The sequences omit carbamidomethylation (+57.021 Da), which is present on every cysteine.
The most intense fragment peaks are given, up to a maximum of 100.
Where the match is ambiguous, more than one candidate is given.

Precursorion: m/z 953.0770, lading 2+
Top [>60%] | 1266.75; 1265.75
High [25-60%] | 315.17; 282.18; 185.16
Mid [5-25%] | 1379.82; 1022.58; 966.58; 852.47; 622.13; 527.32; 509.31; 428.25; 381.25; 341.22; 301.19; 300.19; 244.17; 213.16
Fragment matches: 244.17 is y2 +PK; 301.19 is y3 +G; 1265.75 is y12; 213.16 is b2 +VI; 300.19 is b3 +S; 527.32 is b5 +VQ; 282.18 is b3-18; 381.25 is b4-18; 509.31 is b5-18; 185.16 is a2; 315.17 is SVQ internal; 341.22 is VQI internal; 1266.75 is y12 iso1
Rank 1: VISVQIPVDKIGELIGPK
P(correct): 0.90
PTMs: none
Bond coverage: 6 of 17
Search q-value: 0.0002
Stretches of unproven order: V1-I2, V4-Q5, P7-I15, P17-K18

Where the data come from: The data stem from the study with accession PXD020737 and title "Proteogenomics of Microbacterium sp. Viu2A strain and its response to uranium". The sample originates from Microbacterium sp. Enzyme: trypsin. For these measurements the instrument was Q Exactive HF.